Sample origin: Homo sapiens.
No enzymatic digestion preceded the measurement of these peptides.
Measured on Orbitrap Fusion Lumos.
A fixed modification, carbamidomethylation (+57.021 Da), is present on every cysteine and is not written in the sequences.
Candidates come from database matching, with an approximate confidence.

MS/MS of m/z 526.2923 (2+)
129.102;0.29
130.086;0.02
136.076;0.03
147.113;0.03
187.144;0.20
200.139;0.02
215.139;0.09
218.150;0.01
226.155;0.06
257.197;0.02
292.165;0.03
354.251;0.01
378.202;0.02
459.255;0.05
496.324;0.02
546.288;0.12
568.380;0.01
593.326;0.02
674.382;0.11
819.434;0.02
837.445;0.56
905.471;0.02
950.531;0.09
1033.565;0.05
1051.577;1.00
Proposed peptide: TLYKSPSQK
Conf.: confident
Mods: none | Molecular formula: C47H78N12O15 | Monoisotopic mass: 1050.5710 Da | Explained intensity: 93% | Cleavages seen: 6 of 8 | Protein match: DNA repair protein RAD51 homolog 3 (RAD51C, O43502) | Protein positions: 325-333
What each peak is: 147.113 y1, 459.255 y4, 546.288 y5, 674.382 y6, 837.445 y7, 950.531 y8, 215.139 b2, 378.202 b3, 593.326 b5, 905.471 b8, 129.102 y1-H2O, 130.086 y1-NH3, 819.434 y7-H2O, 187.144 a2, 1051.577 prec, 292.165 YK internal, 136.076 immonium Y